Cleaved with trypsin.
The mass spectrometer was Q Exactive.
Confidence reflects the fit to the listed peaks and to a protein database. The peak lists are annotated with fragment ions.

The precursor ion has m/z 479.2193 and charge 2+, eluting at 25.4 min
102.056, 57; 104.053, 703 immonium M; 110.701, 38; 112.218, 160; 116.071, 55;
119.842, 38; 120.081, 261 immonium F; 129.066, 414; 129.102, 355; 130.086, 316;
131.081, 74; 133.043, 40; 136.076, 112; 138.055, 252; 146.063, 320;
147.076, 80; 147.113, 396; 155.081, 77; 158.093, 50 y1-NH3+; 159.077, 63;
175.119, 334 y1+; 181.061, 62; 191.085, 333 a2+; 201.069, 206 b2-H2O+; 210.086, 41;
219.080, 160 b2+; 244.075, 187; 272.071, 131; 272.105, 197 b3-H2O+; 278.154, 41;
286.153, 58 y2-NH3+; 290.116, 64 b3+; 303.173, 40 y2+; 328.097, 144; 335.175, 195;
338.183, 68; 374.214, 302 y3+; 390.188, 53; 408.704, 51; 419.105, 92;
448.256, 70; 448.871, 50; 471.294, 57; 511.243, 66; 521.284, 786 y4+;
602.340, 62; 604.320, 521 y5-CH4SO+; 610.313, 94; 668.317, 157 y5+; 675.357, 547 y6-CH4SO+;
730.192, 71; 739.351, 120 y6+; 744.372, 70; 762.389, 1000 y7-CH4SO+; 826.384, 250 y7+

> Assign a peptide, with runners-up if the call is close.
MSAM(+15.99)FAQR
Match probability: 99%

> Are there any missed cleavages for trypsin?
Zero missed sites.

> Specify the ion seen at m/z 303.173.
m/z 303.173 is due to y2+, that is, the last 2 residues (QR), charge 1+.

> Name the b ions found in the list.
b2 and b3.

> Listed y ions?
y1, y2, y3, y4, y5, y6 and y7.